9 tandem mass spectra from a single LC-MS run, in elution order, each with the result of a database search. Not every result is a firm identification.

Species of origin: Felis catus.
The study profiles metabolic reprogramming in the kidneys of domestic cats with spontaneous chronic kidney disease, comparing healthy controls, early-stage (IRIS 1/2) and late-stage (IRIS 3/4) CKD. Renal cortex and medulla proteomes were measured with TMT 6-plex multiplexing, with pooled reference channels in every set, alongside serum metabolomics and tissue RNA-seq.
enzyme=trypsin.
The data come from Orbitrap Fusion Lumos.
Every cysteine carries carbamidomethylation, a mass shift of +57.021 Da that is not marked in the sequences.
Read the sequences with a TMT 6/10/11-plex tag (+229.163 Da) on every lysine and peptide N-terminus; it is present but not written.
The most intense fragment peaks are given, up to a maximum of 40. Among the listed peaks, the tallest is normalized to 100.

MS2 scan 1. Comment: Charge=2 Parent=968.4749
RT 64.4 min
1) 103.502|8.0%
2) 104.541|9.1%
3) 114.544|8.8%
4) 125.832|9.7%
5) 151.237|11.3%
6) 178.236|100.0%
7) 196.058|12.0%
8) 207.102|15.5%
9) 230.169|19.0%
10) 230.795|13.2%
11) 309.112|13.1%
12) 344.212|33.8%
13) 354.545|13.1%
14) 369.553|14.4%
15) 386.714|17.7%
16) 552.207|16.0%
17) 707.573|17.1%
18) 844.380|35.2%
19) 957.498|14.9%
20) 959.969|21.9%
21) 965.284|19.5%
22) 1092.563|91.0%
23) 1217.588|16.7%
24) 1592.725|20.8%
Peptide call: NPCQDPYILTSENR
P(correct): 0.60
Could also be: other [0.40]
Observed mass: 1934.935 Da
Peak assignments: 1092.563 y9, 844.380 b5, 344.212 b1, 959.969 parent-NH3++, 1592.725 y13, 230.169 whole tag, 1217.588 b8

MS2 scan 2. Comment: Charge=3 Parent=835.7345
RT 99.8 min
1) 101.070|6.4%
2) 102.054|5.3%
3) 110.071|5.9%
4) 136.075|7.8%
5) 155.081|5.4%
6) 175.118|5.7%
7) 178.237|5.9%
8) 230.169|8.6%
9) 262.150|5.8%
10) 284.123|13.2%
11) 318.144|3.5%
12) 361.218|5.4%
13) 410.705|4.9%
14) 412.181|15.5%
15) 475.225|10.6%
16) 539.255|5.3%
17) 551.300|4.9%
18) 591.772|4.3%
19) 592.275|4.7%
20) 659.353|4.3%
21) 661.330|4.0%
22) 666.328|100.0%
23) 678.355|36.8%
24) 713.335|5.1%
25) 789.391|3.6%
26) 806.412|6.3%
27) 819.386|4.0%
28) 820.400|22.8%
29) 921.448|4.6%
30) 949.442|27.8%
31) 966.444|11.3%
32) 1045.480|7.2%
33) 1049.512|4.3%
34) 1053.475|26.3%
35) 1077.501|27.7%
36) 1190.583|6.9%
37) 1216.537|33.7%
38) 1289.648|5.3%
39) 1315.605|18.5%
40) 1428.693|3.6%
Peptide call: ASYDPGEQIVYSCQPGYVSR
P(correct): 0.99
Observed mass: 2504.182 Da
Peak assignments: 666.328 b4, 678.355 y6, 1216.537 y10, 949.442 b7, 1077.501 b8, 1053.475 y9, 820.400 b6, 1315.605 y11, 412.181 PGEQ internal, 284.123 PGE internal, 966.444 y8, 230.169 whole tag, 136.075 Y immonium, 1190.583 b9, 101.070 Q immonium, 806.412 y7, 262.150 y2, 175.118 y1, 155.081 PG internal, 361.218 y3, 102.054 E immonium, 1289.648 b10, 551.300 b3, 921.448 a7, 1049.512 a8, 661.330 y6-NH3, 1428.693 y12, 789.391 y7-NH3, 318.144 PGY internal

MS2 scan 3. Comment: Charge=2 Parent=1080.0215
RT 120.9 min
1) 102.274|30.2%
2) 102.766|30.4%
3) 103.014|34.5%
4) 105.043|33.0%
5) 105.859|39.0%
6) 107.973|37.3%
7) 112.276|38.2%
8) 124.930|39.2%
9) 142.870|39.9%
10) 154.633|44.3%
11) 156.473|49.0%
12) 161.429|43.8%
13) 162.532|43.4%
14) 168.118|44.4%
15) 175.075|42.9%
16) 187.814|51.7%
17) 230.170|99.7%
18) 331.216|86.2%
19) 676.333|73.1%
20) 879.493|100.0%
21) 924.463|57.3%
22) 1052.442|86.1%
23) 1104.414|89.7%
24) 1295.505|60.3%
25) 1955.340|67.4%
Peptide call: TTEDSCELDLVYVTER
P(correct): 0.90
Observed mass: 2158.028 Da
Peak assignments: 879.493 y7, 230.170 whole tag, 331.216 b1, 1052.442 b7, 676.333 b4

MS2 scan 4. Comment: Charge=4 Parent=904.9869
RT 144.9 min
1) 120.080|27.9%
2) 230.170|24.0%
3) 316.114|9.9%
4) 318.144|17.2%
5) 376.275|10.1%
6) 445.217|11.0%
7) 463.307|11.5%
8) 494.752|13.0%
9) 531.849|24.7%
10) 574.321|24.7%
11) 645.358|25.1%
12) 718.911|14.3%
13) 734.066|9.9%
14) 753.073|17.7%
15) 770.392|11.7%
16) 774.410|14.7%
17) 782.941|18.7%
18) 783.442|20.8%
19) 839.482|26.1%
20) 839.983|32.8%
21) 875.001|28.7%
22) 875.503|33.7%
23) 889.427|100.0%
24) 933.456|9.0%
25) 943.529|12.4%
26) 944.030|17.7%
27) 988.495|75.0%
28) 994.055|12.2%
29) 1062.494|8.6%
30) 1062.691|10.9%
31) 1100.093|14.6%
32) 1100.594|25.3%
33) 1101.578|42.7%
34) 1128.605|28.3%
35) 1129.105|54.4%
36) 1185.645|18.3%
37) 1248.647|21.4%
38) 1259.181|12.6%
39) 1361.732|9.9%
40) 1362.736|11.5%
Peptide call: CLAAEDVIFIGPDTHAIQAMGDKIESK
P(correct): 0.99
Observed mass: 3615.918 Da
Peak assignments: 889.427 b6, 988.495 b7, 1129.105 y17++ isotope, 1101.578 b8, 875.503 y12++ isotope, 839.983 y11++ isotope, 875.001 y12++, 1128.605 y17++, 120.080 F immonium, 839.482 y11++, 1100.594 y16++ isotope, 645.358 b4, 531.849 y5++, 574.321 b3, 230.170 whole tag, 1248.647 b9, 783.442 y10++ isotope, 782.941 y10++, 944.030 y13++ isotope, 1100.093 y16++, 718.911 y9++, 943.529 y13++, 994.055 y14++, 1362.736 b10 isotope, 463.307 y2, 1062.691 y5, 376.275 y1, 316.114 AED internal, 1361.732 b10

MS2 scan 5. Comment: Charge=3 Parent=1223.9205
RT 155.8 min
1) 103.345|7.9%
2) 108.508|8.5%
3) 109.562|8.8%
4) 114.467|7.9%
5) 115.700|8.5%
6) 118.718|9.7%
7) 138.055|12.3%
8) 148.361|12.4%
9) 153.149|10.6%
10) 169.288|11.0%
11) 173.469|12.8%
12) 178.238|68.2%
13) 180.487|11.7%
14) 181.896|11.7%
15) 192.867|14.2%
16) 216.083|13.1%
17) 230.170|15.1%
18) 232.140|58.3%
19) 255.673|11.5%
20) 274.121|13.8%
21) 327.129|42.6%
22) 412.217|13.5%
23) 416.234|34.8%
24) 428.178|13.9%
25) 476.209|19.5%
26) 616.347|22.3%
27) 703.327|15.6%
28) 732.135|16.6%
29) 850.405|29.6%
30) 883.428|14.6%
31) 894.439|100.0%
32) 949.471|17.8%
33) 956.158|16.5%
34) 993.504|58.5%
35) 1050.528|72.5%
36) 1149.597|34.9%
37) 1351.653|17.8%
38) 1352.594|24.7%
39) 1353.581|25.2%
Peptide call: ADLSYDVGVSDLETPNDIAINCEVFNLEDGR
P(correct): 0.90
Observed mass: 3668.740 Da
Peak assignments: 894.439 b6, 1050.528 b8, 993.504 b7, 232.140 y2, 327.129 PND internal, 1149.597 b9, 416.234 b2, 850.405 y7, 1352.594 y11, 616.347 b4, 476.209 y4, 949.471 y8, 1351.653 b11, 230.170 whole tag, 428.178 TPND internal

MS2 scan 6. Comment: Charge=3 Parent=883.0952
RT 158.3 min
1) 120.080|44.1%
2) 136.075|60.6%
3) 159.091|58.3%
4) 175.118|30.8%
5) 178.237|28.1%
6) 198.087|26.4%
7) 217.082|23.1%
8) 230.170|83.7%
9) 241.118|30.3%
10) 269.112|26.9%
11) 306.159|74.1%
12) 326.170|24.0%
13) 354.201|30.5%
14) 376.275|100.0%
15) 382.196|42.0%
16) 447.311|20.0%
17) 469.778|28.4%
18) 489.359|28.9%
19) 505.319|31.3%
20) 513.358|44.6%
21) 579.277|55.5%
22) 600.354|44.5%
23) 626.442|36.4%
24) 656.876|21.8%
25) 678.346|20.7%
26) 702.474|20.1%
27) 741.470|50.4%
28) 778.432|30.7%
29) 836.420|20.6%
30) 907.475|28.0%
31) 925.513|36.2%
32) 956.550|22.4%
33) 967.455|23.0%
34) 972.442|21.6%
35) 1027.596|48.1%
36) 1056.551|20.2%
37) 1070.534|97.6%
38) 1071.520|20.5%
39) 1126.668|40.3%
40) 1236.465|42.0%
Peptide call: IGILDQSAVWVDEMNYYDMR
P(correct): 0.90
Observed mass: 2646.264 Da
Peak assignments: 230.170 whole tag, 306.159 y2, 136.075 Y immonium, 159.091 W immonium, 741.470 b5, 1027.596 b8, 513.358 b3, 1236.465 y9, 1126.668 b9, 626.442 b4, 175.118 y1, 956.550 b7

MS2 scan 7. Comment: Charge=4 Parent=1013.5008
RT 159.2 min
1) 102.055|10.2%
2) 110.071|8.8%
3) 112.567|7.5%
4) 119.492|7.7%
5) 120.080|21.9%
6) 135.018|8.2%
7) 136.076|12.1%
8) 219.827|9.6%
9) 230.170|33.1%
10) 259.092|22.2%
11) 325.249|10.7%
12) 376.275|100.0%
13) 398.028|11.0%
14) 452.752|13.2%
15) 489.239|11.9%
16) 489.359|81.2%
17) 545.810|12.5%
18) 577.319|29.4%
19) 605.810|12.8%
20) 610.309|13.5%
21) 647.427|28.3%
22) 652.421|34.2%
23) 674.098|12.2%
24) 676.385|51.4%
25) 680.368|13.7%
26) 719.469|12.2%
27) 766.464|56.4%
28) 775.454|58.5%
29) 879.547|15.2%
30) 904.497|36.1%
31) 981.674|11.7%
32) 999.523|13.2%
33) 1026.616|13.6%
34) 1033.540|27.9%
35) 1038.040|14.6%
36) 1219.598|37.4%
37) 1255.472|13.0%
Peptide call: EAFVVEEEGVGETMTEEQSHSFLTEFINYIK
P(correct): 0.90
Observed mass: 4049.974 Da
Peak assignments: 376.275 y1, 489.359 y2, 775.454 b5, 766.464 y4, 676.385 b4, 1219.598 b9, 904.497 b6, 652.421 y3, 230.170 whole tag, 577.319 b3, 1033.540 b7, 259.092 EE internal, 120.080 F immonium, 879.547 y5, 1026.616 y6, 136.076 Y immonium, 102.055 E immonium, 110.071 H immonium

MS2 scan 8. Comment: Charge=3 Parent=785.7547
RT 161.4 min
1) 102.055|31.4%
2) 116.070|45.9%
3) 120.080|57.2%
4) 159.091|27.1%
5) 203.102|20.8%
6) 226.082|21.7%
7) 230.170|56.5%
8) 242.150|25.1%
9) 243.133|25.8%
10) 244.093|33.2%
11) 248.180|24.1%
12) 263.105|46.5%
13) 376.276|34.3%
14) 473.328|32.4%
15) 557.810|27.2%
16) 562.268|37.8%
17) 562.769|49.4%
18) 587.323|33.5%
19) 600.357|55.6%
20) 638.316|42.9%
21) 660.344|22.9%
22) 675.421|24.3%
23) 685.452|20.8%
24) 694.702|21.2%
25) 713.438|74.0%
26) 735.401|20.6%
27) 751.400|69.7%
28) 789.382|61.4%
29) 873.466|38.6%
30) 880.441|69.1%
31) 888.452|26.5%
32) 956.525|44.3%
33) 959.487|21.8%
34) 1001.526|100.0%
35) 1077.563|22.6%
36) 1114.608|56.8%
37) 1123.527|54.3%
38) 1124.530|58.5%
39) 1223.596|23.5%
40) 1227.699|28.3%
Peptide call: LQELCQILGQGSGVLQGAASP
P(correct): 0.90
Observed mass: 2354.242 Da
Peak assignments: 1001.526 b6, 713.438 b4, 1114.608 b7, 230.170 whole tag, 600.357 b3, 116.070 y1, 873.466 b5, 102.055 E immonium, 1227.699 b8, 203.102 y2

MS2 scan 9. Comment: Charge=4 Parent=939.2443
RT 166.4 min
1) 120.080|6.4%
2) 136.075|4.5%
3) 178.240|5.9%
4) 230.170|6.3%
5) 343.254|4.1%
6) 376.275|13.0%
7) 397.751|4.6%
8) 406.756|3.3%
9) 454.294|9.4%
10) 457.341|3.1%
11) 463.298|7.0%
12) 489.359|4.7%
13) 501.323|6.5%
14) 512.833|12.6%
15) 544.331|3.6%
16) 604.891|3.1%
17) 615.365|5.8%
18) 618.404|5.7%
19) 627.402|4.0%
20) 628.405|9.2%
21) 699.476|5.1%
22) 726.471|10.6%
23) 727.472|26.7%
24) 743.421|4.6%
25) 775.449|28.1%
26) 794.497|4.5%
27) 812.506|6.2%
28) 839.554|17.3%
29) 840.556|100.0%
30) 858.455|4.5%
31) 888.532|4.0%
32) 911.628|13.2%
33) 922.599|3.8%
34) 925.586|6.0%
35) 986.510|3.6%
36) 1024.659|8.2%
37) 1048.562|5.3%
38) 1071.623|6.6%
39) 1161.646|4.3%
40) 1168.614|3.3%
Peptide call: SLAPITLVLAEDGTIVDDDDYFLCLPSNTK
P(correct): 0.90
Observed mass: 3752.948 Da
Peak assignments: 775.449 y5, 376.275 y1, 1024.659 b8, 501.323 b3, 120.080 F immonium, 230.170 whole tag, 812.506 b6, 925.586 b7, 1048.562 y7, 136.075 Y immonium, 794.497 b6-H2O, 1161.646 y8, 888.532 y6